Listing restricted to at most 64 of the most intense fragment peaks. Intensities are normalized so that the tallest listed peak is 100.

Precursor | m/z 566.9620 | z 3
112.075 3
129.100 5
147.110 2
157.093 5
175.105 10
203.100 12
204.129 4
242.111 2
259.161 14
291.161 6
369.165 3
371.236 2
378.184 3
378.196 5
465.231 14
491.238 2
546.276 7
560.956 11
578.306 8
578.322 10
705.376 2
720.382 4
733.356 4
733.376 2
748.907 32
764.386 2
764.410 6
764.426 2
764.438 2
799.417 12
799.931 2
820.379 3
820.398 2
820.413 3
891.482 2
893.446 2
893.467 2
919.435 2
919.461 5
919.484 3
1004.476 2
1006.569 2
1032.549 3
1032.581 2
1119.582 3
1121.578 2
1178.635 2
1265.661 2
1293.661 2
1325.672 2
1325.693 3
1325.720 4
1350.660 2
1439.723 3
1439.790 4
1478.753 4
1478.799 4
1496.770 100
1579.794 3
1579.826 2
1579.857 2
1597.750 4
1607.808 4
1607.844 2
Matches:
* TTGNYRIESVLSSSGK (confidence 99%)
Modifications: none; Chemical formula: C71H119N21O27; Theoretical neutral mass: 1697.8584 Da; Explained intensity: 68%; Backbone bonds with an ion: 13 of 15; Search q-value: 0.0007; Protein: Ganglioside GM2 activator (GM2A, P17900); Protein positions: 164-179; Taxon: Homo sapiens
Annotated peaks:
112.075 3 ?
129.100 5 y(1)-H2O
147.110 2 y(1)
157.093 5 ?
175.105 10 a(2)
203.100 12 b(2)
204.129 4 y(2)
242.111 2 b(3)-H2O
259.161 14 ?
291.161 6 y(3)
369.165 3 ?
371.236 2 ?
378.184 3 ?
378.196 5 y(4)
465.231 14 y(5)
491.238 2 internal GNYR
546.276 7 ?
560.956 11 prec-H2O^3
578.306 8 ?
578.322 10 y(6)
705.376 2 ?
720.382 4 y(13)^2
733.356 4 ?
733.376 2 ?
748.907 32 y(14)^2
764.386 2 ?
764.410 6 y(8)
764.426 2 ?
764.438 2 ?
799.417 12 y(15)^2
799.931 2 y(15)^2 13C
820.379 3 ?
820.398 2 ?
820.413 3 ?
891.482 2 ?
893.446 2 ?
893.467 2 y(9)
919.435 2 ?
919.461 5 ?
919.484 3 ?
1004.476 2 b(9)-H2O
1006.569 2 y(10)
1032.549 3 ?
1032.581 2 ?
1119.582 3 ?
1121.578 2 b(10)
1178.635 2 ?
1265.661 2 ?
1293.661 2 ?
1325.672 2 ?
1325.693 3 y(12)
1325.720 4 ?
1350.660 2 ?
1439.723 3 y(13)
1439.790 4 ?
1478.753 4 b(14)-NH3
1478.799 4 ?
1496.770 100 y(14)
1579.794 3 y(15)-H2O
1579.826 2 ?
1579.857 2 ?
1597.750 4 ?
1607.808 4 ?
1607.844 2 ?

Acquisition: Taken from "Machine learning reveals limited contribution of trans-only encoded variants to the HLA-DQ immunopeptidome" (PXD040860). The sample material stems from Homo sapiens. Sample conditions: run type: fraction series; strain: IHW09031; material: HLA-homozygous B lymphoblastoid cells; medium: RPMI with 15% fetal bovine serum and sodium pyruvate; extract: HLA-DQ-bound peptides (SPVL3 antibody affinity eluate); fraction: RP-HPLC fraction 20. No protease was used to prepare these peptides. Run on TripleTOF 5600.